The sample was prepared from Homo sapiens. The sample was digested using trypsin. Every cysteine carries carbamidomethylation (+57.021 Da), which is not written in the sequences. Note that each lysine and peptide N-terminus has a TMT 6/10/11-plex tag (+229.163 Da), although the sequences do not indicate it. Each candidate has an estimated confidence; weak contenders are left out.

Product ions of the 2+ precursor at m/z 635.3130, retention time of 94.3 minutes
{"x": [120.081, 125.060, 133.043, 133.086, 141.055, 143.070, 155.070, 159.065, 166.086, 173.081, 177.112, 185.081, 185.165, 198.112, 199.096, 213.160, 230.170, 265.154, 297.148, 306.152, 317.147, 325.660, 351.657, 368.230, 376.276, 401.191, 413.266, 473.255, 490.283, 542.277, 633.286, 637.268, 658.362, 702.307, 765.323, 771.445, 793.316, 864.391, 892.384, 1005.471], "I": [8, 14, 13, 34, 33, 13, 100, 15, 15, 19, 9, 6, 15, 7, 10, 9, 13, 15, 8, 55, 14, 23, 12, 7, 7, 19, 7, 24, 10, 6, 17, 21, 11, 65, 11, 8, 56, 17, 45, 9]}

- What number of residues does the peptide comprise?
  The peptide has 9 residues.

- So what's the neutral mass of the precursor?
  1268.611 Da, calculated as (m/z − 1.00728) × 2.

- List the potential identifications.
  GADCCVLVF
Estimated probability: 0.99
Alternative assignments: none

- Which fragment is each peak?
  793.316 b5; 892.384 b6; 473.255 b3; 633.286 b4; 864.391 a6; 166.086 y1; 265.154 y2; 230.170 whole tag; 133.043 imm. C(cam); 765.323 a5; 1005.471 b7; 120.081 imm. F

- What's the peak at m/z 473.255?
  Ion: b3. m/z: 473.255. Corresponds to the first 3 residues (GAD), charge 1+.

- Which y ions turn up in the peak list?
  y1 and y2.

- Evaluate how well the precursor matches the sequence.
  The m/z calculates to 635.3121, so the error is +1.4 ppm.